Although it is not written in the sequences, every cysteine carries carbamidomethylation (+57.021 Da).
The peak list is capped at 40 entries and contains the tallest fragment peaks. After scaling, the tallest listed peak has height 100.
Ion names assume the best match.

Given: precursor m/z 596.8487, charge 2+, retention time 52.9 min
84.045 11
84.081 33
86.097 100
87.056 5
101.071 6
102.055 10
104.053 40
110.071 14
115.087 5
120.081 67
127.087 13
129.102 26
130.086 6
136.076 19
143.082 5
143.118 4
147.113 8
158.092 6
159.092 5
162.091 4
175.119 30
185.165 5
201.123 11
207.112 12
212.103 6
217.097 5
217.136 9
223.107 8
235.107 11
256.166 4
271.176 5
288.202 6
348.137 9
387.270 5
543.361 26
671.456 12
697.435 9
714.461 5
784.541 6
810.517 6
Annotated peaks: 175.119: y1 +R; 288.202: y2 +L; 387.270: y3 +V; 543.361: y5 +GV; 714.461: y6 +K(carb); 235.107: b2 +FS; 158.092: y1-17; 271.176: y2-17; 697.435: y6-17; 810.517: y7-17; 217.097: b2-18; 348.137: b3-18; 207.112: a2; 256.166: internal-GVV; 86.097: immonium L/I; 104.053: immonium M; 120.081: immonium F
ID: FSMLK(carb)GVVLR
Probability: 90%
Elemental formula: C54H93N15O13S; Matched intensity: 60%; Cleavages seen: 6 of 9; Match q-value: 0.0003; Order not fixed by the main ion series: F1-S2, M3-L4, G6-V7

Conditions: Cleaved with trypsin. Spectra were acquired by HCD fragmentation.